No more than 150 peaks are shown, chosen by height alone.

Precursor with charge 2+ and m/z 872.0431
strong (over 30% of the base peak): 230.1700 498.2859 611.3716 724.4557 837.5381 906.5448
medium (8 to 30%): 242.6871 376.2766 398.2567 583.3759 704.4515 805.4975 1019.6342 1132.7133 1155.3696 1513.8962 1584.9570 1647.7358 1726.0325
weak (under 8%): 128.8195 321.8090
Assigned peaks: 376.2766 y1 +K[TMT6plex], 704.4515 y5, 805.4975 y6 +T, 906.5448 y7 +T, 1019.6342 y8 +L, 1132.7133 y9 +L, 498.2859 b3 +[TMT6plex]-PGN, 611.3716 b4 +L, 724.4557 b5 +L, 837.5381 b6 +L, 583.3759 a4, 230.1700 whole tag
Likeliest peptide: [TMT6plex]-PGNLLLTTGGTLK[TMT6plex] (confidence 0.99)
Modified residues: a TMT 6/10/11-plex tag on the N-terminus and a TMT 6/10/11-plex tag on K13
Matched intensity: 82%
Cleavages seen: 7 of 12
From protein: Serine/threonine-protein kinase STK11 (STK11, Q15831)
Position in protein: 179-191
Protein's organism: Homo sapiens

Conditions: Taxonomy: Homo sapiens. Experimental condition: material: lysate mix of HEK293, K-562, HepG2 cells and placenta; method: kinobeads pull-down, TMT labelled. The peptides result from digestion with trypsin.